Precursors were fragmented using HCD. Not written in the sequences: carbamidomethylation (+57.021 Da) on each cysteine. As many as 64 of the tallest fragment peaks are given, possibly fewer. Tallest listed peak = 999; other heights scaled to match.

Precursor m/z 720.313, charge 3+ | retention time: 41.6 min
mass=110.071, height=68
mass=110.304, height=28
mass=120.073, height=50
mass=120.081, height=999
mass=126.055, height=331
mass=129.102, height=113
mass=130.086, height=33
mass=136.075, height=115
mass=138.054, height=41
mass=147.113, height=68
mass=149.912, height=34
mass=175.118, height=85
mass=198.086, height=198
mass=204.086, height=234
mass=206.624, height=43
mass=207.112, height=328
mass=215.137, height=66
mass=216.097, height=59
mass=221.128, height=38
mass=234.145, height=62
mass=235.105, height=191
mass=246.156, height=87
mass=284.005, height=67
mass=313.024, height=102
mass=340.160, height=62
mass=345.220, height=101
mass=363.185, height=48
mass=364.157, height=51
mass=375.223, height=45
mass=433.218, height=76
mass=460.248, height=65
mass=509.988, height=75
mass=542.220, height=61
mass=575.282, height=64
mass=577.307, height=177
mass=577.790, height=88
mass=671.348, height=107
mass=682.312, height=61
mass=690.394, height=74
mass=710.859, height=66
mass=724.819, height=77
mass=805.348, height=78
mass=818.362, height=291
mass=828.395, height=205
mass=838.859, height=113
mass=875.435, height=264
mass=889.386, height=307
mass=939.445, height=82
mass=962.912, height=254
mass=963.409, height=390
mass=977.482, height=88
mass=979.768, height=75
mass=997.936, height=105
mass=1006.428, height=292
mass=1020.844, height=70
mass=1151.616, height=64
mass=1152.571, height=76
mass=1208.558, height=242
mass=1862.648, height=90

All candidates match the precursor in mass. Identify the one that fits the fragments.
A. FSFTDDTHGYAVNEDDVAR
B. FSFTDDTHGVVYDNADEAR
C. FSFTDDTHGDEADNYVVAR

A: FSFTDDTHGYAVNEDDVAR. b and y ions matched to peaks: 12 for A, 8 for B and 9 for C.

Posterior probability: 0.99
Annotated peaks:
m/z 175.12: y1
m/z 246.16: y2
m/z 345.22: y3
m/z 460.25: y4
m/z 575.28: y5
m/z 818.36: y7
m/z 1208.56: y11
m/z 838.86: y15++
m/z 889.39: y16++
m/z 962.91: y17++
m/z 1006.43: y18++
m/z 235.11: b2
m/z 997.94: y18-NH3++
m/z 207.11: a2
m/z 110.07: imm(H)
m/z 120.08: imm(F)
m/z 136.08: imm(Y)
m/z 963.41: y17++ iso1